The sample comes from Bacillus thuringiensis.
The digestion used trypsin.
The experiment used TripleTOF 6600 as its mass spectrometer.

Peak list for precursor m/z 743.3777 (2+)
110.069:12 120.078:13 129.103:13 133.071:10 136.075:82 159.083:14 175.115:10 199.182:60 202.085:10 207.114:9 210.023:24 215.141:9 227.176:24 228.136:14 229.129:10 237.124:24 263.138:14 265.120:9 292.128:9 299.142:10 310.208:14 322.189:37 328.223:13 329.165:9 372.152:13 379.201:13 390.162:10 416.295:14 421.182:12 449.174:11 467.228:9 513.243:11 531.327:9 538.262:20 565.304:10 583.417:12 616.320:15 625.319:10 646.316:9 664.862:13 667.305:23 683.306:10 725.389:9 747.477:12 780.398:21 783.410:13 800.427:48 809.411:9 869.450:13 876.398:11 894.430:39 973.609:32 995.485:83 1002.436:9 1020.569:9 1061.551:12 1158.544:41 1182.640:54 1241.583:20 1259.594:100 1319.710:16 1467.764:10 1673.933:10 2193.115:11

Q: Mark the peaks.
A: 322.19: y2, 538.26: y4, 667.31: y5, 780.40: y6, 894.43: y7, 995.49: y8, 1158.54: y9, 1259.59: y10, 227.18: b2, 328.22: b3, 1241.58: y10-H2O, 310.21: b3-H2O, 199.18: a2, 215.14: internal IT, 228.14: internal NL, 237.12: internal TY-CO, 265.12: internal TY, 120.08: imm(F), 136.08: imm(Y)

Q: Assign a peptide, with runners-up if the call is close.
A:
1. LITYTNLETDFR - 0.90

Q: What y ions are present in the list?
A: y2, y4, y5, y6, y7, y8, y9 and y10.

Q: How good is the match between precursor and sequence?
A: The error is -6.9 ppm relative to the theoretical m/z of 743.3828.